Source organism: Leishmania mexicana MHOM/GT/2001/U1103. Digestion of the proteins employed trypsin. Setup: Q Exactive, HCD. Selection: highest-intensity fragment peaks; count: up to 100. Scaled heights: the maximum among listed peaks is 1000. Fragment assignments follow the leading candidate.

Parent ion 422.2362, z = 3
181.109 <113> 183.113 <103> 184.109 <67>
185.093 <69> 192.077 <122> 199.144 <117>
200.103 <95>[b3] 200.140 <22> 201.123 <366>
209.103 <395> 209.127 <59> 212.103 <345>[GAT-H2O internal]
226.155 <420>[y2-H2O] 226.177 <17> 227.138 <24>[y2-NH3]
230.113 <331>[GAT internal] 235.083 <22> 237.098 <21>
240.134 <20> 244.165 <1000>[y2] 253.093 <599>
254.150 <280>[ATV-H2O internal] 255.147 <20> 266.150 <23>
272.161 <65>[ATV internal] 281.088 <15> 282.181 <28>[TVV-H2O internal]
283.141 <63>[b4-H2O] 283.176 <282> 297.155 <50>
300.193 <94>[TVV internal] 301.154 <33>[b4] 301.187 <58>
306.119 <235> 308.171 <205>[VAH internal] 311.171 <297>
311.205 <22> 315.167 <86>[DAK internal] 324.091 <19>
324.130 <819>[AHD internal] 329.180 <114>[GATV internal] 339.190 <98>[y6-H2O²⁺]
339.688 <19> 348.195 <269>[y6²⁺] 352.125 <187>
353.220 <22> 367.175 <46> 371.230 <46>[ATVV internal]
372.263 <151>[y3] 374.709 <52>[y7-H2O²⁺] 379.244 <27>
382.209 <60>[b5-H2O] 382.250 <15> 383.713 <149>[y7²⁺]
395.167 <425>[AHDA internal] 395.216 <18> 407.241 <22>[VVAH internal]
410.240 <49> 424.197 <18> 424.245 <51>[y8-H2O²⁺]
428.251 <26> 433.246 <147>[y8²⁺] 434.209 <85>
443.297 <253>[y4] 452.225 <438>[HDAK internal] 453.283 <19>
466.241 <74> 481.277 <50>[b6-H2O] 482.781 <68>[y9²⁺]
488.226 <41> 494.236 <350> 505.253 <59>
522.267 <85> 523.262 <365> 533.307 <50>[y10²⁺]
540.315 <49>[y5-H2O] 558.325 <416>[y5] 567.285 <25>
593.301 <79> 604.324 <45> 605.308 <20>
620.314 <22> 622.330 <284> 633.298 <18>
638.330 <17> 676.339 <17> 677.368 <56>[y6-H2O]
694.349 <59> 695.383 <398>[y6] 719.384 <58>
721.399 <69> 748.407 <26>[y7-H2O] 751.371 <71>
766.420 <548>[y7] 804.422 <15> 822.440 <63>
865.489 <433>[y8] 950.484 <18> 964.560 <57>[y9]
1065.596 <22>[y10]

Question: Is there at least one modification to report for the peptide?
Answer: Modifications to report: none.

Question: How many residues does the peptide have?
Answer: 13 residues long.

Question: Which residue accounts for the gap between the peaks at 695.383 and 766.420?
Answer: A gap of 71.037 fits alanine (A), residue mass 71.037.

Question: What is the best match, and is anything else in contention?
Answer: AGATVVAHDAKPK (0.90)